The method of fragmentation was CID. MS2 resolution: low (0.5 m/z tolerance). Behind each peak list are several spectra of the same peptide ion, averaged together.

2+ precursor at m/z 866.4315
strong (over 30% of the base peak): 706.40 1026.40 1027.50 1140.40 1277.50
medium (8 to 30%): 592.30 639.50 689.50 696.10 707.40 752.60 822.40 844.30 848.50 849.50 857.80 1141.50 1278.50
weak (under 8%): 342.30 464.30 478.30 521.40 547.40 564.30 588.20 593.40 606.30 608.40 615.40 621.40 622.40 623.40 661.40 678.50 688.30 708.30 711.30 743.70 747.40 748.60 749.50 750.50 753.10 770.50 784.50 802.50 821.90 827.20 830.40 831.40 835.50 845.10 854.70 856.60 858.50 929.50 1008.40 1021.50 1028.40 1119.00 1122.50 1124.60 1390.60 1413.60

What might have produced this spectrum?
VELLHNPAFCSMATAK, very high

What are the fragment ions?
1026.40 -> y10, 1140.40 -> y11, 706.40 -> b6, 1277.50 -> y12, 1027.50 -> y10 iso1, 639.50 -> y12++, 752.60 -> y14++, 1141.50 -> y11 iso1, 592.30 -> b5, 1278.50 -> y12 iso1, 707.40 -> b6 iso1, 696.10 -> y13++, 564.30 -> a5, 711.30 -> y7, 688.30 -> b6-H2O, 593.40 -> b5 iso1, 1008.40 -> y10-H2O, 1021.50 -> b9, 1413.60 -> b13, 929.50 -> y9, 608.40 -> y6, 342.30 -> b3, 1124.60 -> b10, 1122.50 -> y11-H2O, 1390.60 -> y13

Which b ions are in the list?
b3, b5, b6, b9, b10 and b13.

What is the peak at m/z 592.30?
The ion b5 gives the peak at m/z 592.30; it corresponds to the first 5 residues (VELLH), charge 1+.

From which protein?
Complement C3 (C3, P01026), residues 864 to 879.